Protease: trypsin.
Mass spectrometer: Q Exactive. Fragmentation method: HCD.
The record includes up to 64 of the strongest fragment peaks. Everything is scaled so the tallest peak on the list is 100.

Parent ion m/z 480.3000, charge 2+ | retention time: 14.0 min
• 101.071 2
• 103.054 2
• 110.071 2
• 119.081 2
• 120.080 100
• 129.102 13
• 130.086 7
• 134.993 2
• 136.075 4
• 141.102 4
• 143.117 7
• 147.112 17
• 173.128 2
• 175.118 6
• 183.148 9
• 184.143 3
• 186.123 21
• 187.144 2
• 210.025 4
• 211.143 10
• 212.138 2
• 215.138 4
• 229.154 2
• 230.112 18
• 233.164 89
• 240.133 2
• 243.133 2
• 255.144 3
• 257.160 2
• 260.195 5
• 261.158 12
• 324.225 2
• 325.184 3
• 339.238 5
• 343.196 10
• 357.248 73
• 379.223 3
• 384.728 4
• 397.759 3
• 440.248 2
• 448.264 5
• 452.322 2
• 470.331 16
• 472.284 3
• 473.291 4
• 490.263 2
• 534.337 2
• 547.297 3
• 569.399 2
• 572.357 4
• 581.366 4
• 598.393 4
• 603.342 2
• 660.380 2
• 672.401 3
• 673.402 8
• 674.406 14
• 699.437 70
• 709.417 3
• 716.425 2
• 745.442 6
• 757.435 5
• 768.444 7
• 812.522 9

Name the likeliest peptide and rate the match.
1. FITQLPLK (0.99)

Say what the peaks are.
m/z 120.080: immonium F
m/z 233.164: a2
m/z 357.248: y3
m/z 699.437: y6
m/z 230.112: int TQ
m/z 147.112: y1
m/z 470.331: y4
m/z 129.102: y1-18
m/z 261.158: b2
m/z 211.143: int LP
m/z 343.196: int ITQ
m/z 812.522: y7
m/z 183.148: int LP-28
m/z 130.086: y1-17
m/z 260.195: y2
m/z 339.238: y3-18
m/z 215.138: int IT
m/z 598.393: y5
m/z 581.366: y5-17
m/z 397.759: y7-18(2+)
m/z 325.184: int ITQ-18
m/z 187.144: int IT-28
m/z 490.263: b4
m/z 440.248: int TQLP
m/z 324.225: int LPL
m/z 603.342: b5
m/z 101.071: immonium Q
m/z 452.322: y4-18

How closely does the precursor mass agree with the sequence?
Calculated m/z 480.2999 implies an error of +0.3 ppm.

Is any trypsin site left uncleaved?
Zero.

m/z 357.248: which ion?
The peak at m/z 357.248 is assigned to y3, which represents the last 3 residues (PLK), charge 1+.

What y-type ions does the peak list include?
y1, y2, y3, y4, y5, y6 and y7.